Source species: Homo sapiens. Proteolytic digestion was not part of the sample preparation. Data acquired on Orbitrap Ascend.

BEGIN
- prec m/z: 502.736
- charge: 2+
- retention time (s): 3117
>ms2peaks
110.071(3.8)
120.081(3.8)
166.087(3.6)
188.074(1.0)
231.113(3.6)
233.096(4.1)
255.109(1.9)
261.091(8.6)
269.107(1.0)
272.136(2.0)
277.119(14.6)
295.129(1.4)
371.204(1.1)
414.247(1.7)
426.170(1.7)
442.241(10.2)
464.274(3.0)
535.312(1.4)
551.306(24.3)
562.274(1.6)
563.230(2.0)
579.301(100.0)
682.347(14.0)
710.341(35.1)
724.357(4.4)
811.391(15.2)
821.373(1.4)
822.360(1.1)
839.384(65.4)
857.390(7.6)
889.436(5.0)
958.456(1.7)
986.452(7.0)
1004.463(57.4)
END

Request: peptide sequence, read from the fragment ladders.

A neutral mass of 1003.457 Da follows from the precursor at m/z 502.736 with charge 2+.

The y ladder begins at 19.018 (water plus a proton) and is read from the C-terminus:
y1 166.087: +147.069 = F
y2 295.129: +129.042 = E
y3 426.170: +131.041 = M
y4 563.230: +137.060 = H
y ion 889.436: +326.206 = a stretch of undetermined residues
Last y ion to MH+: 115.03 = D

The b-ion series, read from the N-terminus, with a start of 1.007 (one proton):
b2 272.136: +271.129 = a gap that may be D + R (this step gives no order)
b3 371.204: +99.068 = V
b4 442.241: +71.037 = A
b5 579.301: +137.060 = H
b6 710.341: +131.040 = M
b7 839.384: +129.043 = E
Step from the final b ion to the whole peptide (MH+ - H2O): 147.07 = F

The complement of y 889.436 lies 156.10 from b 272.136: R

Match: DRVAHMEF, calculated mass 1003.455 Da.

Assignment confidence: firm, 99%
Ions assigned: H immonium = 110.07; F immonium = 120.08; y1+ = 166.09; internal-ME-CO = 233.10; b2-NH3+ = 255.11; internal-ME = 261.09; internal-HM = 269.11; b2+ = 272.14; y2-H2O+ = 277.12; y2+ = 295.13; b3+ = 371.20; a4+ = 414.25; y3+ = 426.17; b4+ = 442.24; internal-RVAH = 464.27; a5+ = 551.31; b5-NH3+ = 562.27; y4+ = 563.23; b5+ = 579.30; a6+ = 682.35; b6+ = 710.34; a7+ = 811.39; b7-H2O+ = 821.37; b7-NH3+ = 822.36; b7+ = 839.38; y7+ = 889.44; precursor+ = 1004.46